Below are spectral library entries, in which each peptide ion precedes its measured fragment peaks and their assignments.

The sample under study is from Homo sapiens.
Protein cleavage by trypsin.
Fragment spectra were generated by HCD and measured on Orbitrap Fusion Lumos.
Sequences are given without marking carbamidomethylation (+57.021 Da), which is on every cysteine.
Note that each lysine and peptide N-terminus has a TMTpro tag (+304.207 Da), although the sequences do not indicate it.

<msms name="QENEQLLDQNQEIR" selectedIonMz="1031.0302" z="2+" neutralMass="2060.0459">
<masses>149.49 149.50 149.50 149.51 149.52 149.52 149.53 149.53 149.54 149.55 149.55 149.56 149.56 149.57 149.57 149.58 149.58 149.59 149.60 175.12 178.41 288.20 433.27 562.32 787.40 805.40 902.43 933.46 1022.52 1046.54 1128.60 1159.63 1274.65 1499.74 1628.79 1898.92 1899.91 1900.91 1903.92 1904.93</masses>
<heights>11 10 13 21 20 35 37 36 93 100 46 36 39 22 23 12 12 12 12 11 52 14 16 11 60 11 12 19 31 18 11 13 22 13 16 11 31 44 25 31</heights>
<label>"" "" "" "" "" "" "" "" "" "" "" "" "" "" "" "" "" "" "" "y1" "" "y2" "b1" "b2" "y6" "b4" "y7" "b5" "prec-NH3++" "b6" "y9" "b7" "b8" "y12" "y13" "" "" "" "" ""</label>
</msms>
Conf.: 99%

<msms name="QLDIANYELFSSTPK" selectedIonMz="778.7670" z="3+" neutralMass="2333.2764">
<masses>110.07 120.08 136.08 159.09 178.40 178.41 215.10 230.17 274.69 293.11 296.16 305.21 314.17 323.22 387.74 407.16 423.26 433.27 451.32 480.28 548.37 550.39 561.81 564.40 601.31 649.42 661.38 663.47 700.43 736.45 774.47 823.48 845.51 876.50 959.55 970.55 978.58 1122.61 1251.65 1364.74</masses>
<heights>6 15 27 7 9 68 6 6 7 11 12 6 12 6 13 6 19 8 56 12 100 7 38 31 7 12 38 10 10 10 30 11 31 9 49 8 7 9 25 9</heights>
<label>"" "imm. F" "imm. Y" "" "" "" "" "" "y2++" "internal YE" "" "tag ion" "" "" "" "internal NYE" "" "b1" "y1" "" "y2" "" "" "" "" "y3" "b3" "" "" "y4" "b4" "y5" "b5" "" "b6" "y6" "" "b7" "b8" "b9"</label>
</msms>
Conf.: 99%

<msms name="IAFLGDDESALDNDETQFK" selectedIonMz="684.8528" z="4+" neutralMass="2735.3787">
<masses>120.08 149.49 149.50 149.51 149.51 149.51 149.52 149.52 149.53 149.53 149.54 149.55 149.55 149.56 149.56 149.57 149.57 149.58 149.59 149.59 149.60 178.41 245.08 288.08 305.21 401.17 418.30 430.15 451.32 489.34 598.39 608.41 636.40 709.42 726.45 749.49 806.51 827.49 921.54 1036.56</masses>
<heights>26 8 9 9 8 16 15 28 26 31 72 69 29 29 27 16 17 10 8 8 8 40 16 9 8 8 21 11 78 45 73 8 100 11 17 46 13 19 19 18</heights>
<label>"imm. F" "" "" "" "" "" "" "" "" "" "" "" "" "" "" "" "" "" "" "" "" "" "internal DE" "internal GDD" "tag ion" "internal LGDD" "b1" "" "y1" "b2" "y2" "a3" "b3" "y3-NH3" "y3" "b4" "b5" "y4" "b6" "b7"</label>
</msms>
Conf.: 99%

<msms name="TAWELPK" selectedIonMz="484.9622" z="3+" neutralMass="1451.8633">
<masses>159.09 170.06 178.41 187.09 199.07 209.08 215.14 230.17 232.18 233.18 258.12 267.12 274.19 274.69 299.10 305.21 318.20 325.16 332.19 362.24 388.29 406.26 433.27 449.31 450.32 451.32 459.29 477.30 534.32 546.32 547.37 548.37 635.38 661.46 663.38 764.43 791.42 792.42 877.51 905.50</masses>
<heights>15 1 52 6 1 2 1 5 1 2 1 1 2 54 3 7 1 5 3 1 5 15 2 3 1 46 4 40 1 3 3 100 10 3 35 12 2 77 1 5</heights>
<label>"imm. W" "" "" "" "" "" "" "" "" "" "internal AW" "" "" "y2++" "" "tag ion" "" "" "" "" "" "b1" "" "a2" "" "y1" "b2-H2O" "b2" "" "" "" "y2" "a3" "y3" "b3" "a4" "" "b4" "a5" "b5"</label>
</msms>
Conf.: 99%

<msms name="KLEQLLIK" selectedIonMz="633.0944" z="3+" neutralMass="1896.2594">
<masses>110.07 178.41 230.17 233.18 305.21 369.26 425.80 451.32 490.32 540.36 554.35 564.40 596.90 610.90 627.42 667.44 677.49 723.98 790.57 797.54 868.08 868.57 869.07 871.08 871.58 885.58 1160.76 1179.76 1333.87 1447.95 1575.00 1576.00 1576.99 1577.99 1581.02 1583.02 1585.02 1587.03 1588.03 1822.26</masses>
<heights>4 100 11 4 6 5 5 32 15 6 20 22 6 29 4 20 17 9 7 7 6 15 36 27 48 4 4 4 5 5 5 10 10 12 4 7 9 9 11 7</heights>
<label>"" "" "" "" "tag ion" "b1++" "b2++" "y1" "b3++" "" "b4++" "y2" "" "b5++" "prec-NH3+++" "b6++" "y3" "b7++" "y4" "" "" "" "" "" "" "" "y7" "" "b6" "" "" "" "" "" "" "" "" "" "" ""</label>
</msms>
Conf.: 99%